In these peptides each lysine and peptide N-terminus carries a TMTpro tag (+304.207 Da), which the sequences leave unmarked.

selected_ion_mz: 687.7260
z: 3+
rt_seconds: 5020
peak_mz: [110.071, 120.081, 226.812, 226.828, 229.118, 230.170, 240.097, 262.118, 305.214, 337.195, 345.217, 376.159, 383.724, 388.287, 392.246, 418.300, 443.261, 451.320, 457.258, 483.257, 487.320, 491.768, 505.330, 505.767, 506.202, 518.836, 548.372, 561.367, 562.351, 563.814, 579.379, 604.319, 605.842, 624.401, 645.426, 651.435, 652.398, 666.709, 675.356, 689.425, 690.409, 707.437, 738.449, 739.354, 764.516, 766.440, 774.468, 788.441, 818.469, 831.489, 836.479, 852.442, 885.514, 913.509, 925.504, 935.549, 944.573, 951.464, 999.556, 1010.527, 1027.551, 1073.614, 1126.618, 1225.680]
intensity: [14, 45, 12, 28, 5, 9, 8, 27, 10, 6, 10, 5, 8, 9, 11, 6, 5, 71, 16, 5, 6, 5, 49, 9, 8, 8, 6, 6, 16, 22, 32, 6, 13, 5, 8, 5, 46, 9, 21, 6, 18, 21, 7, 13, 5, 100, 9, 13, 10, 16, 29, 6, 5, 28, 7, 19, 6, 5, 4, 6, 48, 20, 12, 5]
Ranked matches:
1. SLFNFNVVEQQK (99%)
Modified residues: only the fixed ones
Error: +0.5 ppm
Explained intensity: 65%
Cleavages seen: 11 of 11
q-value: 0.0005
Neutral mass: 2060.156 Da
Residues whose order the peaks leave open: none
Fragment ions: 120.081 = Imm-F; 229.118 = int VE; 262.118 = int FN; 305.214 = whole tag; 376.159 = int NFN; 392.246 = b1; 451.320 = y1; 487.320 = b2-H2O; 505.330 = b2; 561.367 = y2-H2O; 562.351 = y2-NH3; 579.379 = y2; 624.401 = a3; 652.398 = b3; 689.425 = y3-H2O; 690.409 = y3-NH3; 707.437 = y3; 738.449 = a4; 766.440 = b4; 818.469 = y4-H2O; 836.479 = y4; 885.514 = a5; 913.509 = b5; 935.549 = y5; 999.556 = a6; 1010.527 = b6-NH3; 1027.551 = b6; 1126.618 = b7; 1225.680 = b8

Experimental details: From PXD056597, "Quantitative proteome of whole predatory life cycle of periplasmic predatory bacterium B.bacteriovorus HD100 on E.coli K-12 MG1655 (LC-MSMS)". Species of origin: Bdellovibrio bacteriovorus HD100. Sample details: strain: HD100 and K-12 MG1655; material: cell pellet; genotype: wild type; medium: Ca/HEPES buffer. Proteolysis was carried out with trypsin. The spectra were recorded on Orbitrap Fusion Lumos.